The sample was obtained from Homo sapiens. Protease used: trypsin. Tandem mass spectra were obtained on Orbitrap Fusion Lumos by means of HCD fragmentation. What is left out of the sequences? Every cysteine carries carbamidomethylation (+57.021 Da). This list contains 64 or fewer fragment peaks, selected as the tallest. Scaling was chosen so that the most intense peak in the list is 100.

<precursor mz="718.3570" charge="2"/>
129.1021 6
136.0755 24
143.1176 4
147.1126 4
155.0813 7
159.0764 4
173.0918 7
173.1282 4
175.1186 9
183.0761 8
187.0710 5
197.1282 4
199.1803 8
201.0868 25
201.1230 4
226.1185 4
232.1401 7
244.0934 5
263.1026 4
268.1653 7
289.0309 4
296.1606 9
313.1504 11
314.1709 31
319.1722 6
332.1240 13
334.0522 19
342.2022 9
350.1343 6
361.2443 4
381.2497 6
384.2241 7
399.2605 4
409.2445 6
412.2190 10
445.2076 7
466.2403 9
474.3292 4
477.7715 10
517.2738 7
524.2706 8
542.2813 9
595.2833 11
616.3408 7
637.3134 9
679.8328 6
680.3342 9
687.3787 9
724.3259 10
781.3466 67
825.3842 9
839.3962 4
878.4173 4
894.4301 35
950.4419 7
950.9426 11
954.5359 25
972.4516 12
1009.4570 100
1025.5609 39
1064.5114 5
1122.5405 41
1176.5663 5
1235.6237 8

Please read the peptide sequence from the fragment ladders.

The neutral mass calculated from the precursor m/z 718.3570 and charge 2+ is 1434.699 Da.

y ions, from the C-terminus, starting at water plus a proton (19.018):
y1 175.1186: +156.1008 = R
y2 232.1401: +57.0215 = G
y3 319.1722: +87.0321 = S
y4 466.2403: +147.0681 = F
y5 595.2833: +129.0430 = E
y6 724.3259: +129.0426 = E
y7 781.3466: +57.0207 = G
y8 894.4301: +113.0835 = L/I
y9 1009.4570: +115.0269 = D
y10 1122.5405: +113.0835 = L/I
y11 1235.6237: +113.0832 = L/I
Interval from the last y ion to the full peptide (MH+): 200.08 = a gap consistent with A + E

b ladder as read from the N-terminus, with a proton (1.007) as the base:
b2 201.0868: +200.0795 = a gap consistent with A + E
b3 314.1709: +113.0841 = L/I
b5 542.2813: +228.1104 = a gap consistent with D + L/I, or E + V, or M + P

Reading, N- to C-terminus: <gap 200.0795>LLDLGEEFSGR (unresolved stretches are given as masses). L = Leu or Ile.

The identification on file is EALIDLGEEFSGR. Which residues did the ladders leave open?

200.0795: EA, 200.080 by calculation
The whole peptide comes to 1434.699 Da, against 1434.699 measured.

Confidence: near certain, 99%
Ion assignments: 1009.4570 (y(9)); 781.3466 (y(7)); 1122.5405 (y(10)); 894.4301 (y(8)); 314.1709 (b(3)); 201.0868 (b(2)); 595.2833 (y(5)); 724.3259 (y(6)); 542.2813 (b(5)); 175.1186 (y(1)); 296.1606 (b(3)-H2O); 342.2022 (int LID); 466.2403 (y(4)); 524.2706 (b(5)-H2O); 1235.6237 (y(11)); 183.0761 (b(2)-H2O); 232.1401 (y(2)); 173.0918 (a(2)); 319.1722 (y(3)); 409.2445 (b(4)-H2O); 187.0710 (int GE); 159.0764 (int GE-CO)